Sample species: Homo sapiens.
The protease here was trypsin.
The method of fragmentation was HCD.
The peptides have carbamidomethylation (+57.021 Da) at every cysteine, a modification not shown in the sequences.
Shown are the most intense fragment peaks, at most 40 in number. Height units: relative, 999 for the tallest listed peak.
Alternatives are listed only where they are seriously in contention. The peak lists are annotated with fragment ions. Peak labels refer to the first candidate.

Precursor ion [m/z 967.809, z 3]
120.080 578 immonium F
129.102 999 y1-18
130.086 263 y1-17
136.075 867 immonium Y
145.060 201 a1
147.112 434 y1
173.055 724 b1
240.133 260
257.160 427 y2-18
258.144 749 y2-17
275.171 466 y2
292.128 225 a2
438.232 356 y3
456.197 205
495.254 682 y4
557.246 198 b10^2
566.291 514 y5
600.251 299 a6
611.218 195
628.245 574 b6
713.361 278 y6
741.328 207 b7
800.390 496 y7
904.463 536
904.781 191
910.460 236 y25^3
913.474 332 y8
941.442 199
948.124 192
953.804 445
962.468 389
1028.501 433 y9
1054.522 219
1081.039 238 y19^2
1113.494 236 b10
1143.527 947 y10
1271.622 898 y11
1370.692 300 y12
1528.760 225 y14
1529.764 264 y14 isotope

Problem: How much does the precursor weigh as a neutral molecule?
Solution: 2900.405 Da; that is (m/z − 1.00728) times 3.

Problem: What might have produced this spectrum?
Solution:
1. (carb)-EFGGGHIKDELFGTVKDDLSFAGYQK, 99%